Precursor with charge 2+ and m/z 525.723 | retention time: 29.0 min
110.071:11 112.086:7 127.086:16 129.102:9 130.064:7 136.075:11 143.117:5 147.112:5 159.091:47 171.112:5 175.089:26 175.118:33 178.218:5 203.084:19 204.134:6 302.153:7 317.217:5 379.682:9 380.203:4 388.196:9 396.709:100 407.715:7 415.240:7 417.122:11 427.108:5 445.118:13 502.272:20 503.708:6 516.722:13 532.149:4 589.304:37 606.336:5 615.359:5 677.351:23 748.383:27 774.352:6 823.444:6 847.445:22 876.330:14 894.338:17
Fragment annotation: immonium R-17 = 112.086 | immonium W = 159.091 | y_1 = 175.118 | y_6-17^2 = 388.196 | y_6^2 = 396.709 | y_3-17 = 415.240 | a_3 = 417.122 | b_3-18 = 427.108 | b_3 = 445.118 | y_4-17 = 502.272 | precursor-18^2 = 516.722 | b_4 = 532.149 | y_5-17 = 589.304 | y_5 = 606.336 | b_7 = 876.330
What it could be:
- C[+39.9949]DWSSTRR (leaning)
Observed mass: 1049.431 Da

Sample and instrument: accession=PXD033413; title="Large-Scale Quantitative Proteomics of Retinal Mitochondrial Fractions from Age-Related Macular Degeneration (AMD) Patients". The analysed material came from Homo sapiens. The sample: material: retinal pigment epithelium, organelle-enriched fraction; clinical group: early AMD (Minnesota Grading System stage 2). Cleaved with trypsin. The peptides were measured on Orbitrap Fusion Lumos.